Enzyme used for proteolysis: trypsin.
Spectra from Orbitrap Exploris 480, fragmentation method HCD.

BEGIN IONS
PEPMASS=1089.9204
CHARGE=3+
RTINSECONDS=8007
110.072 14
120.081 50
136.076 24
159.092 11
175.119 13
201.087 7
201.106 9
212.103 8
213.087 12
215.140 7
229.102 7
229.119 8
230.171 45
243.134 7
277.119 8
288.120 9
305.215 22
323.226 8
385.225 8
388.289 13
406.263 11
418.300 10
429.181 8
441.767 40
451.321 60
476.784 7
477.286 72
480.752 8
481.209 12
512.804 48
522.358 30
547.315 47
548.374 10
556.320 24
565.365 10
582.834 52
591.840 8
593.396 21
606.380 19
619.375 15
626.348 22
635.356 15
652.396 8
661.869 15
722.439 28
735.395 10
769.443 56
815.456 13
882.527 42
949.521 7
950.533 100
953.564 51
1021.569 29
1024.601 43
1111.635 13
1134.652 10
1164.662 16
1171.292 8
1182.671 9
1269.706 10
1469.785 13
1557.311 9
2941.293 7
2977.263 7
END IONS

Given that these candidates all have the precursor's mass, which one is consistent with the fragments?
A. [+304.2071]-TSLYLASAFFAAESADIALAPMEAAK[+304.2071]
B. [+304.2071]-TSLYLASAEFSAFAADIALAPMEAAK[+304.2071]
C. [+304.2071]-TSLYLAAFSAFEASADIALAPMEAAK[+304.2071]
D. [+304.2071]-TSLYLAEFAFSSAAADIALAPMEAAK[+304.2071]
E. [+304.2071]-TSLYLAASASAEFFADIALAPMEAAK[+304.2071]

Select E ([+304.2071]-TSLYLAASASAEFFADIALAPMEAAK[+304.2071]). Ion types: b and y; matched: 13 for A, 13 for B, 13 for C, 12 for D and 17 for E.

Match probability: 99%
Peak labels: [(120.081, "Imm-F"), (136.076, "Imm-Y"), (201.087, "int AE"), (201.106, "int PM-CO"), (229.102, "int PM"), (229.119, "int DI"), (277.119, "int EF"), (288.120, "int SAE"), (305.215, "cleaved tag"), (406.263, "b(1)"), (429.181, "int APME"), (451.321, "y(1)"), (481.209, "int FFAD"), (522.358, "y(2)"), (593.396, "y(3)"), (606.380, "b(3)"), (722.439, "y(4)"), (769.443, "b(4)"), (882.527, "b(5)"), (950.533, "y(6)"), (953.564, "b(6)"), (1021.569, "y(7)"), (1024.601, "b(7)"), (1111.635, "b(8)"), (1134.652, "y(8)"), (1164.662, "b(9)-H2O"), (1182.671, "b(9)"), (1269.706, "b(10)"), (1469.785, "b(12)")]